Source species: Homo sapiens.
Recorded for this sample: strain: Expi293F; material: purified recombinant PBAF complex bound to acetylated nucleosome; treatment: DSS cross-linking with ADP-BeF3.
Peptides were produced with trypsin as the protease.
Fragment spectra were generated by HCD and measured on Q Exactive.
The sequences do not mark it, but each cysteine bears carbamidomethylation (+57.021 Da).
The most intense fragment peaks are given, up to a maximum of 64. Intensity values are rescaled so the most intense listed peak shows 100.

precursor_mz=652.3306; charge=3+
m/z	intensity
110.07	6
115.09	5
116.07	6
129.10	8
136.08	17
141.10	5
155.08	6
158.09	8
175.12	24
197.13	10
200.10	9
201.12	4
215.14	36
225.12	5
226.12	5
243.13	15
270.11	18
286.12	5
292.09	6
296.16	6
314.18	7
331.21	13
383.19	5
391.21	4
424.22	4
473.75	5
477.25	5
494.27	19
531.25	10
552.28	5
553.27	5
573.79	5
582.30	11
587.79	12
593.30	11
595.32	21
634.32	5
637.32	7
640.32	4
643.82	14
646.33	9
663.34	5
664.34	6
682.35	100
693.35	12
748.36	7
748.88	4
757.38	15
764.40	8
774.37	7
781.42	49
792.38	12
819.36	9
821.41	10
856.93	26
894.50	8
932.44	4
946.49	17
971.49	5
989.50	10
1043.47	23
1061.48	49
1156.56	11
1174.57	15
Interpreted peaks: 175.12 (y1), 331.21 (y3), 494.27 (y4), 595.32 (y5), 682.35 (y6), 781.42 (y7), 391.21 (y7^2), 894.50 (y8), 593.30 (y11^2), 643.82 (y12^2), 693.35 (y13^2), 757.38 (y14^2), 821.41 (y15^2), 856.93 (y16^2), 243.13 (b2), 1061.48 (b10), 1174.57 (b11), 158.09 (y1-NH3), 314.18 (y3-NH3), 477.25 (y4-NH3), 664.34 (y6-H2O), 764.40 (y7-NH3), 748.88 (y14-NH3^2), 225.12 (b2-H2O), 296.16 (b3-H2O), 424.22 (b4-H2O), 552.28 (b5-H2O), 1043.47 (b10-H2O), 1156.56 (b11-H2O), 215.14 (a2), 646.33 (prec-H2O^3), 155.08 (PG internal), 200.10 (AQ internal), 201.12 (VT internal), 292.09 (PGD[+21.9819] internal), 136.08 (imm(Y))
Assignment: ELAQQVTPGDIVSTYGVR, carrying a sodium ion in place of a proton (+21.982 Da) at an undetermined site
Confidence: very likely, 90%